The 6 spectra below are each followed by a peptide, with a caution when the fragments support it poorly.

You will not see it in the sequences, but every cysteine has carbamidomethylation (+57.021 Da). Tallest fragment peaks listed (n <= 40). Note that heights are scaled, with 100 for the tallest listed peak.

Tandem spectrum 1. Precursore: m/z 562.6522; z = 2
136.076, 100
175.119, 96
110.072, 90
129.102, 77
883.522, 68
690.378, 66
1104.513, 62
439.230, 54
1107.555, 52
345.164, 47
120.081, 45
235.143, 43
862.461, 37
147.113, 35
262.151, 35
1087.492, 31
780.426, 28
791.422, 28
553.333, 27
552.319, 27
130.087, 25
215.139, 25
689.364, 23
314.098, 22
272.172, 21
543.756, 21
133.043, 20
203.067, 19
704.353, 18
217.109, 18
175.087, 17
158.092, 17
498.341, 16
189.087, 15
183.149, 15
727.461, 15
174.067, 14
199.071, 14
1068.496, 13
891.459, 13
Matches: none found

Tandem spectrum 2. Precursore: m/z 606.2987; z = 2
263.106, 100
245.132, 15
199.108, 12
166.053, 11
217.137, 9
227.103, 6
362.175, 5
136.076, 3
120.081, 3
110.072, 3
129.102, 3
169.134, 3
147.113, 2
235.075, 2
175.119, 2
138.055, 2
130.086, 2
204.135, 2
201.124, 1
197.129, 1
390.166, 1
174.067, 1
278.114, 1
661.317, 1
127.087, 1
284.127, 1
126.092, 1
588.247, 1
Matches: unknown

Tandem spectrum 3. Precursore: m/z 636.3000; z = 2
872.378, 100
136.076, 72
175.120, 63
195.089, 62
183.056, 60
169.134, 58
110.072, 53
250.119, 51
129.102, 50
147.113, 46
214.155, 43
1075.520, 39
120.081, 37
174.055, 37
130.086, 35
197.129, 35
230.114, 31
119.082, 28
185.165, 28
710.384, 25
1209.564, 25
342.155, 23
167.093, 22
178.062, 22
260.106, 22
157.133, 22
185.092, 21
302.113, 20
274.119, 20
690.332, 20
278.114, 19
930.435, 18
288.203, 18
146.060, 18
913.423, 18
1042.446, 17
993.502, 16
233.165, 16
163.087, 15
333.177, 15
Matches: {"DYSCVVQSVSK": "tentative, 60%", "another sequence or form": "tentative, 40%"}
Ion assignments:
y1: 147.11
y9: 993.50
y1-H2O: 129.10
y1-NH3: 130.09
imm. Y: 136.08

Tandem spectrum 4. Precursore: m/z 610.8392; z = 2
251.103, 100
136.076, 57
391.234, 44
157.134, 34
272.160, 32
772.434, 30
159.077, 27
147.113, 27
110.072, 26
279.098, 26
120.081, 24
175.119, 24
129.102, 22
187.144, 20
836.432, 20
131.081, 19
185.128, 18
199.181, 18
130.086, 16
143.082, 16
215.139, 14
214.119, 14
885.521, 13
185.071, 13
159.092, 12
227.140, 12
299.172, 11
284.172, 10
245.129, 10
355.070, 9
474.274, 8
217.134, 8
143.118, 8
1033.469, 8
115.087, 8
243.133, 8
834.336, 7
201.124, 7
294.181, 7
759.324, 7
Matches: no confident match

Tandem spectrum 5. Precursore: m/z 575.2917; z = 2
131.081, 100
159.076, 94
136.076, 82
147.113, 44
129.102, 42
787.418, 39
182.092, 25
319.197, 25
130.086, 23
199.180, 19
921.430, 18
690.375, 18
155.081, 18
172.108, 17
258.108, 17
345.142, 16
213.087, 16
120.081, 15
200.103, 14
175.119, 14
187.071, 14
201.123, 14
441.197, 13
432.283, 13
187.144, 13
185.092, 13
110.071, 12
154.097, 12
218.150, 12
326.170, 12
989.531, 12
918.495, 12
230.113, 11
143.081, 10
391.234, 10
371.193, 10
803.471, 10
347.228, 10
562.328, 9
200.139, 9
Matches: {"QAYPDIDTVK": "good, 90%"}
Elemental formula: C51H80N12O18; Residues the ladder does not order: Q1-A2, P4-D7, T8-V9
Ion assignments:
y1: 147.11
y3: 347.23
y7: 787.42
b2: 200.10
y1-H2O: 129.10
y1-NH3: 130.09
b2-H2O: 182.09
a2: 172.11
internal-PDI: 326.17
internal-PDID: 441.20
imm. Y: 136.08

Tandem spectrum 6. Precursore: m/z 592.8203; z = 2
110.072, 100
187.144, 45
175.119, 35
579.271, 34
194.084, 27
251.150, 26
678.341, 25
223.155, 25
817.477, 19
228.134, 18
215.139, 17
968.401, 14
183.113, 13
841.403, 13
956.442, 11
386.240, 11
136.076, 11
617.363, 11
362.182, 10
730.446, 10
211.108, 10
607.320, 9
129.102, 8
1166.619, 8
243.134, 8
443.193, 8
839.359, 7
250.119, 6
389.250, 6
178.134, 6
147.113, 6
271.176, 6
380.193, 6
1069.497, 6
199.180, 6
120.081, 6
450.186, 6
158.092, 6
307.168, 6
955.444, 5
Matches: {"HLEKSVRCR": "tentative, 40%", "another sequence or form": "tentative, 60%"}
Ion assignments:
y1: 175.12
b2: 251.15
b3: 380.19
y1-NH3: 158.09
b3-H2O: 362.18
a2: 223.16
imm. H: 110.07

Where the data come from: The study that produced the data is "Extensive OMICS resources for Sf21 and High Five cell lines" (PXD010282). Species listed for the study: Spodoptera frugiperda and Trichoplusia ni. The peptides result from digestion with trypsin. Where isotope peaks gave a fragment's charge, it was converted to its singly charged m/z.